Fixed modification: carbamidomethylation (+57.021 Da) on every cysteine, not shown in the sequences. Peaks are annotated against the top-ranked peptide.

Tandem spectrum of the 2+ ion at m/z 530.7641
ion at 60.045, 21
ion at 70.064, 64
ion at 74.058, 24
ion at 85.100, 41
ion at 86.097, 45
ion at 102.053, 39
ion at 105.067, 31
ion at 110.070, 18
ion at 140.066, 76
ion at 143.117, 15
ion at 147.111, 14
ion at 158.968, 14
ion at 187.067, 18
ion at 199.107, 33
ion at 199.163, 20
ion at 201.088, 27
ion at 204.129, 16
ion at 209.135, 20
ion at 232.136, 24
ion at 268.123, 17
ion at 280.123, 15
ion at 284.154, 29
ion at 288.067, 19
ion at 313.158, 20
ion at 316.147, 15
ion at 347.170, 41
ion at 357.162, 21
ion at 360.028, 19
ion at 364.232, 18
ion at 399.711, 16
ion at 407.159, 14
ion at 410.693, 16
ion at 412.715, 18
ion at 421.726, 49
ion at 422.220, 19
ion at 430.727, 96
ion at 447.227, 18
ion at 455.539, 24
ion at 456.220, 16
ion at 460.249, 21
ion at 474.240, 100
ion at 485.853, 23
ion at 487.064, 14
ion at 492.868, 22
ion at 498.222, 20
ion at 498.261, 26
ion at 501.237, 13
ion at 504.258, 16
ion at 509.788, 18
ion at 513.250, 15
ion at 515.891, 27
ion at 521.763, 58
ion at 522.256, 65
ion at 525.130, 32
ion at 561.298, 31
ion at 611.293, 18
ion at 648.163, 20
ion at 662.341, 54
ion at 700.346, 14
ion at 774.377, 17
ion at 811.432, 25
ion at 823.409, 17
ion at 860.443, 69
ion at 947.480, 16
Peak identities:
| m/z | ion |
|---|---|
| 347.170 | y3 +DGR |
| 460.249 | y4 +L |
| 561.298 | y5 +T |
| 662.341 | y6 +T |
| 860.443 | y8 +PT |
| 430.727 | y8^2 |
| 947.480 | y9 +S |
| 474.240 | y9^2 |
| 201.088 | b2 +[Acetyl]-AS |
| 421.726 | y8-H2O^2 |
| 422.220 | y8-NH3^2 |
| 521.763 | parent-H2O^2 |
| 522.256 | parent-NH3^2 |
| 199.107 | PT internal |
| 60.045 | imm S |
| 70.064 | imm P |
| 86.097 | imm L/I |
Ranked matches: {"[Acetyl]-ASPTTTLDGR": "90%"}
PTMs: acetylation on the N-terminus
Chemical formula: C43H73N13O18
Monoisotopic mass: 1059.5197 Da
Precursor mass error: -5.7 ppm
Matched intensity: 45%
Backbone bonds with an ion: 6 of 9
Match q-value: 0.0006
Protein match: fructose-bisphosphate aldolase (L484_022958, W9RFS1)
Residues: 2-11
Residues whose order the peaks leave open: P3-T4, D8-R10

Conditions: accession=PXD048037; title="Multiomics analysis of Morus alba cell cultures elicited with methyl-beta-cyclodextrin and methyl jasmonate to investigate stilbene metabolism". Sample species: Morus alba. Protein digestion was performed with trypsin. Peptides were fragmented with CID and the spectra were recorded on 6550 iFunnel Q-TOF LC/MS.